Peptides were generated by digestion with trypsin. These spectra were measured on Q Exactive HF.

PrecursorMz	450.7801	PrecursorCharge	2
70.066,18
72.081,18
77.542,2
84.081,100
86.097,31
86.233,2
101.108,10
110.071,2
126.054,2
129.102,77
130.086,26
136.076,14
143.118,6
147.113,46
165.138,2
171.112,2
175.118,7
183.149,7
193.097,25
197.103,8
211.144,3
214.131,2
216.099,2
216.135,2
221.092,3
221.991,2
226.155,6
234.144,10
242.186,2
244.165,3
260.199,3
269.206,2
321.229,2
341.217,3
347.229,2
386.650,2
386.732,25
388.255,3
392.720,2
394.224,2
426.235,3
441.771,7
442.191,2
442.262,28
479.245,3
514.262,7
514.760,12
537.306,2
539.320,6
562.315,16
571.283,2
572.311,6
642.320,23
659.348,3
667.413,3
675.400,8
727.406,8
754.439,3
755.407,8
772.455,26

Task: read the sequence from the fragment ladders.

The precursor, m/z 450.7801 with charge state 2+, has neutral mass 899.546 Da.

Starting from water plus a proton (19.018), the y series reads from the C-terminus:
y1 147.113: +128.095 = K
y2 234.144: +87.031 = S
y3 347.229: +113.085 = L/I
y5 562.315: +215.086 = possibly N + T, or Q + S
y6 675.400: +113.085 = L/I
y7 772.455: +97.055 = P
The last y ion falls 128.10 short of MH+, which corresponds to K

b-ion ladder, read starting at the N-terminus, from a single proton (1.007):
b2 226.155: +225.148 = possibly K + P
b(n) 667.413: +441.258 = an unread stretch
b(n) 754.439: +87.026 = S
Remainder from the last b ion to MH+ minus water: 128.10 = K

Reading, N- to C-terminus: KPL(215.086 Da)LSK (unresolved stretches are given as masses). L = Leu or Ile.

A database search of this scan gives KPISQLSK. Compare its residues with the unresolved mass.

215.086: SQ, 215.091 by calculation
The peptide's calculated mass is 899.544 Da.

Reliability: very high, 99%
Peak annotations: {"70.066": "imm(P)", "84.081": "imm(K-NH3)", "86.097": "imm(L/I)", "101.108": "a1", "129.102": "y1-H2O", "130.086": "y1-NH3", "147.113": "y1", "183.149": "PI-CO internal", "211.144": "PI internal", "216.099": "SQ internal", "216.135": "y2-H2O", "226.155": "b2", "234.144": "y2", "321.229": "b3-H2O", "347.229": "y3", "386.732": "y7++", "426.235": "PISQ internal", "441.771": "precursor-H2O++", "442.262": "precursor-NH3++", "537.306": "b5-NH3", "539.320": "PISQL internal", "562.315": "y5", "667.413": "b6", "675.400": "y6", "754.439": "b7", "772.455": "y7"}
Another precursor seems to contribute: ERVEGAIK [z=2] - y2 260.199, y4 388.255, b4 514.262, b5 571.283, b6 642.320, b7 755.407